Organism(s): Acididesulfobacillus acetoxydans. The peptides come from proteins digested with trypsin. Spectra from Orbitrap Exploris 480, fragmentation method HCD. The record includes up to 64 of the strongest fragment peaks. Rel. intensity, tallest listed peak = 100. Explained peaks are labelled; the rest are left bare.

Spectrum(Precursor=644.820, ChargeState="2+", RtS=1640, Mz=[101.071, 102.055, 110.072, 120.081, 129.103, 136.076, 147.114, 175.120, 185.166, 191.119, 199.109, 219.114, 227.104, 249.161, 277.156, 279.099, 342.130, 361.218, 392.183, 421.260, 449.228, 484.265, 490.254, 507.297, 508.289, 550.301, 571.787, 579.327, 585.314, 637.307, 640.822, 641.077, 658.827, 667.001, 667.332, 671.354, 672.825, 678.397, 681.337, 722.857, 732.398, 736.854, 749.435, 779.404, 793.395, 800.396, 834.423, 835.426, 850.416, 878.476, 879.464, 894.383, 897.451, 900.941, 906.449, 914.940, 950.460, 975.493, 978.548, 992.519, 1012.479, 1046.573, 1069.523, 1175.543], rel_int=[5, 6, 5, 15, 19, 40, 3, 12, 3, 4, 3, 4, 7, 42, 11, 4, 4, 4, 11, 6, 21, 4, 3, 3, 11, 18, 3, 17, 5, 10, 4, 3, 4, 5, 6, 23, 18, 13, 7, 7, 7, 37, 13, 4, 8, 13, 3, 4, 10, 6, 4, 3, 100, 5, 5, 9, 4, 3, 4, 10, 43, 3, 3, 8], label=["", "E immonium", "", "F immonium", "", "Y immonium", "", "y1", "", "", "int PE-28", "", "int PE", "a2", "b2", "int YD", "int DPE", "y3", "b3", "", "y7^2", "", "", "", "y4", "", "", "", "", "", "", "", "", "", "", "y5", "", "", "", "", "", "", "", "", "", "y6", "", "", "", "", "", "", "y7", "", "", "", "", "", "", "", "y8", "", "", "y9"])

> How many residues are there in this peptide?
It has 10 residues.

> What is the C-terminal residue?
It is arginine (R).

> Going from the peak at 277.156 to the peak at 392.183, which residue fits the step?
The two peaks differ by 115.027; this matches aspartate (D), residue mass 115.027.

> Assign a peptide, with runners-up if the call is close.
LYDPEYFSVR, probability 99%
Probable co-eluting peptide: PIRPDERDYMAQINEAKEFVR (4+, m/z 645.08): y3 421.260, y4 550.301, b5 579.327, y5 678.397, y6 749.435, y7 878.476, y8 992.519